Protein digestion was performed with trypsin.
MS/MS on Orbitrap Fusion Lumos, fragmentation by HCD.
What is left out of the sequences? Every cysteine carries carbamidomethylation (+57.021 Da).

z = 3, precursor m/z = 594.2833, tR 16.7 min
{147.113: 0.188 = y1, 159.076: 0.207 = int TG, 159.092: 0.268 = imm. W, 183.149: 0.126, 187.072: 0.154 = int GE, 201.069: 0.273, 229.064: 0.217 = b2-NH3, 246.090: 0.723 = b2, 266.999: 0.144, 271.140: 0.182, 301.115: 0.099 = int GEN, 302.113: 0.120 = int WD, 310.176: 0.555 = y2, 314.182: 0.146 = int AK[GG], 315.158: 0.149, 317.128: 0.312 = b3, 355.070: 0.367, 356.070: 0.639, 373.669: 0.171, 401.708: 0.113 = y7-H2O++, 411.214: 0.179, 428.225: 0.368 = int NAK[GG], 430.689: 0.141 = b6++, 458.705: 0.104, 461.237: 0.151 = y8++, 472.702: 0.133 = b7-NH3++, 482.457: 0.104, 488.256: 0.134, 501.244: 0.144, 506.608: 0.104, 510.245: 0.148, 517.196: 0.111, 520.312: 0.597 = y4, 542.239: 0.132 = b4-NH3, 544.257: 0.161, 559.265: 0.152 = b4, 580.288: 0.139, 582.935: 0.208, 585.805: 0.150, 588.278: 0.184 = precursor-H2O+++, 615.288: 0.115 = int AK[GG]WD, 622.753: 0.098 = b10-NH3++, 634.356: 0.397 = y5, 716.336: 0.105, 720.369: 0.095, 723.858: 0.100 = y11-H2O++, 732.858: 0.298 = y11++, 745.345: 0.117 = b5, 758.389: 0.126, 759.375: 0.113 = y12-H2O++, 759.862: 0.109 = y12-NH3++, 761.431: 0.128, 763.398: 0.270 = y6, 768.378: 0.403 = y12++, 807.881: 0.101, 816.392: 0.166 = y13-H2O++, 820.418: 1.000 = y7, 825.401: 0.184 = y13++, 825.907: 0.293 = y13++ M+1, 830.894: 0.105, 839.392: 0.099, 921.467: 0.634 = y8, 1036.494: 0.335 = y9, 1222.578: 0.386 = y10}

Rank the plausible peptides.
  MNAK[GG]WDTGENPIYK, confident